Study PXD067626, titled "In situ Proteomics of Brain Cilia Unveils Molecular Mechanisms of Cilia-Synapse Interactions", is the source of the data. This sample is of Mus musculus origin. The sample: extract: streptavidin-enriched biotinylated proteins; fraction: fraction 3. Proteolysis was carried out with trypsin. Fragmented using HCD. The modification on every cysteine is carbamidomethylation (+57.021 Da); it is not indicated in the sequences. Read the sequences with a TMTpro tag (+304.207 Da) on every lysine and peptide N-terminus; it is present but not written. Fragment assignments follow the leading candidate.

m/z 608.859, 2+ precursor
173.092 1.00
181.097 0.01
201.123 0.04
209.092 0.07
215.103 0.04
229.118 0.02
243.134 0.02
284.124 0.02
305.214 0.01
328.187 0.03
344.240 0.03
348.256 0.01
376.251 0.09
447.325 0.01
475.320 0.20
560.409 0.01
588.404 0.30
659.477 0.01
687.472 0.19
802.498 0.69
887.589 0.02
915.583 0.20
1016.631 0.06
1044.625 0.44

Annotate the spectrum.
{"173.09": "y2", "376.25": "b1", "475.32": "b2", "588.40": "b3", "687.47": "b4", "802.50": "b5", "915.58": "b6", "1044.63": "b7", "284.12": "y3-H2O", "348.26": "a1", "447.33": "a2", "560.41": "a3", "659.48": "a4", "887.59": "a6", "1016.63": "a7", "201.12": "internal-DL-CO", "215.10": "internal-VD", "229.12": "internal-DL", "243.13": "internal-LE", "328.19": "internal-LVD", "305.21": "intact tag"}

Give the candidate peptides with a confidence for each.
AVLVDLEPG
Confidence in the match: 0.99

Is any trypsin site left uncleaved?
No.

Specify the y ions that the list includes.
y2.